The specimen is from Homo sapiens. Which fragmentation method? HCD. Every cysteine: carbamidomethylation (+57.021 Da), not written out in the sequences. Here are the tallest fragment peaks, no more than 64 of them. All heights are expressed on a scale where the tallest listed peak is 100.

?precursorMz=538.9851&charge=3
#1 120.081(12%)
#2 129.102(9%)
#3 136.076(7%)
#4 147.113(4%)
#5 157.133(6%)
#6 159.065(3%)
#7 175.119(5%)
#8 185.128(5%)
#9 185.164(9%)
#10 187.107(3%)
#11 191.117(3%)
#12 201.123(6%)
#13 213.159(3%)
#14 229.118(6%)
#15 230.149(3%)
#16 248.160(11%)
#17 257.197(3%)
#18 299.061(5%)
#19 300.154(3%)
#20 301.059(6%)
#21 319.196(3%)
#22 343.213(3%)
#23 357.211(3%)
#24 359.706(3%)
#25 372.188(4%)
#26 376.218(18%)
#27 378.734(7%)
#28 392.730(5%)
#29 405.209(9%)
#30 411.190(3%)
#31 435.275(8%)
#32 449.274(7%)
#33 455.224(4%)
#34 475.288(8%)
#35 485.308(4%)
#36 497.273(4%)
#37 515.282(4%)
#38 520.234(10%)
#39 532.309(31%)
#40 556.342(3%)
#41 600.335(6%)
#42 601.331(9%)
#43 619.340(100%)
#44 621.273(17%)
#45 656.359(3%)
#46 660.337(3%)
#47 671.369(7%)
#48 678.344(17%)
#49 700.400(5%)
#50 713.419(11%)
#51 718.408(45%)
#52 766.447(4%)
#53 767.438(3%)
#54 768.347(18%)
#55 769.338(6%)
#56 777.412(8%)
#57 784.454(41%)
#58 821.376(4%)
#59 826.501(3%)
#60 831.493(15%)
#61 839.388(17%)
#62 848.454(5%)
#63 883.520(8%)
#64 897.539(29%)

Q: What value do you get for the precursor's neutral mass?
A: Using (m/z − 1.00728) × 3, the mass is 1613.933 Da.

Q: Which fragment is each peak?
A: y1 at 147.113, y2 at 248.160, y3 at 319.196, y4 at 376.218, y5 at 475.288, y6 at 532.309, y7 at 619.340, y8 at 718.408, y8++ at 359.706, y9 at 831.493, b2 at 257.197, b2++ at 129.102, b4 at 485.308, b5 at 600.335, b6 at 713.419, b6++ at 357.211, b7 at 784.454, b7++ at 392.730, b8 at 897.539, b8++ at 449.274, y2-H2O at 230.149, y6-NH3 at 515.282, y7-H2O at 601.331, y8-H2O at 700.400, y14-NH3++ at 671.369, b7-H2O at 766.447, int(LA-CO) at 157.133, int(LA) at 185.128, int(LV-CO) at 185.164, int(VS) at 187.107, int(VE-CO) at 201.123, int(LV) at 213.159, int(VE) at 229.118, int(DLA) at 300.154

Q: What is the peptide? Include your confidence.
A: KKVEDLALVSGVGATK
Confidence in the match: almost certain, 99%

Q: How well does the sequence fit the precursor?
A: A theoretical m/z of 538.9857 puts the error at -1.1 ppm.

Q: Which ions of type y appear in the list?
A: y1, y2, y3, y4, y5, y6, y7, y8 and y9.

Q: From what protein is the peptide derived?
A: Endonuclease/exonuclease/phosphatase family domain-containing protein 1 (EEPD1, Q7L9B9), residues 75 to 90.

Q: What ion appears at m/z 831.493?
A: m/z 831.493 is y9: the last 9 residues (LVSGVGATK), charge 1+.